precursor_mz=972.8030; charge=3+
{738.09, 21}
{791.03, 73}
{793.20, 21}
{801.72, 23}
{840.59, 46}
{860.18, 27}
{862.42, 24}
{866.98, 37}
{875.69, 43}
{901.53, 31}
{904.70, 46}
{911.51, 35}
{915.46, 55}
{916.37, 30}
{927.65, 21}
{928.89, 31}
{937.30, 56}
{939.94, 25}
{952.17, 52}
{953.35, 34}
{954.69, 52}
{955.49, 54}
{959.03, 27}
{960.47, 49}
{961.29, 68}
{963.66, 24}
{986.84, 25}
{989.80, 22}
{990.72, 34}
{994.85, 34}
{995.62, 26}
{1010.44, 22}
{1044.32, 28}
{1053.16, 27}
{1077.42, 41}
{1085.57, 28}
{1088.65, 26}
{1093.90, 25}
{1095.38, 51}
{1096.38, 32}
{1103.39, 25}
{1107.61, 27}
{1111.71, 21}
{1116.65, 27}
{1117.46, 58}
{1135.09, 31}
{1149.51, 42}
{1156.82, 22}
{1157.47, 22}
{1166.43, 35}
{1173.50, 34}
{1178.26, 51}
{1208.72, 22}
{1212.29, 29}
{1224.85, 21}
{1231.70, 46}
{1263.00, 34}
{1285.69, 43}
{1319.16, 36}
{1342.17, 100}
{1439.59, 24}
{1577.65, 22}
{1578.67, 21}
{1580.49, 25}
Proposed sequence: NM(+15.99)ITGTSQADC(+45.99)AVLIVAAGTGEFEAGISK
Certainty: possible, 60%
Alternative assignments: another sequence or form - possible, 40%
Measured neutral mass: 2915.387 Da
Labelled peaks: y9+ = 937.30; y11+ = 1095.38; y12+ = 1166.43; y18++ = 866.98; b15+ = 1580.49; b15++ = 791.03; b16++ = 840.59; b17++ = 875.69; b18++ = 911.51; b19++ = 939.94; b20++ = 990.72; b23++ = 1156.82; b26++ = 1285.69; b27++ = 1342.17; y11+ iso1 = 1096.38

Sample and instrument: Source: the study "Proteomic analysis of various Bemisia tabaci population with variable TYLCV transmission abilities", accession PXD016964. organism=Bemisia tabaci. Recorded for this sample: material: whole adult insects; medium: cotton seedlings. Peptides were produced with trypsin as the protease. Tandem mass spectra were obtained on LTQ Orbitrap Velos. Fragment masses are of low resolution, good to about 0.5 m/z.